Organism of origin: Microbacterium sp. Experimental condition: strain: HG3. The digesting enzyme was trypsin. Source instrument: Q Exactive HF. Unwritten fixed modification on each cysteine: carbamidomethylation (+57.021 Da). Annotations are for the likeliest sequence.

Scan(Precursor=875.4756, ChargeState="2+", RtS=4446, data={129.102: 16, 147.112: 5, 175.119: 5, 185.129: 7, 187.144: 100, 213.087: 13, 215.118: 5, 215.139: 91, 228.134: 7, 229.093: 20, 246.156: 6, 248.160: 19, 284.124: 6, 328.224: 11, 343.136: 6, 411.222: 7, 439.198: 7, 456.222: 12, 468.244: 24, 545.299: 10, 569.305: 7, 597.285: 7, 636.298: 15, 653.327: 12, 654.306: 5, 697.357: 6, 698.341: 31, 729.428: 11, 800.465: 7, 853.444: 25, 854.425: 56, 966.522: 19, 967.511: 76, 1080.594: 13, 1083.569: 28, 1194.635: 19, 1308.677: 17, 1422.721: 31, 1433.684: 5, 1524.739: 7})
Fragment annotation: 187.144 [a(2)]; 215.139 [b(2)]; 967.511 [y(9)]; 854.425 [y(8)]; 1422.721 [y(13)]; 698.341 [y(6)]; 468.244 [y(4)]; 229.093 [internal-NN]; 1194.635 [y(11)]; 248.160 [y(2)]; 1308.677 [y(12)]; 129.102 [y(1)-18]; 1080.594 [y(10)]; 456.222 [internal-INNN]; 653.327 [b(6)-17]; 328.224 [b(3)]; 228.134 [internal-IN]; 411.222 [y(3)]; 597.285 [y(5)]; 343.136 [internal-NNN]; 147.112 [y(1)]
Best hit: TLINNNIIGVTQ[+0.9840]GYTK (firm)
Mods: deamidation on Q12; Elemental formula: C77H128N20O26; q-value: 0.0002; Measured neutral mass: 1748.937 Da; Order not fixed by the main ion series: T1-L2, G9-V10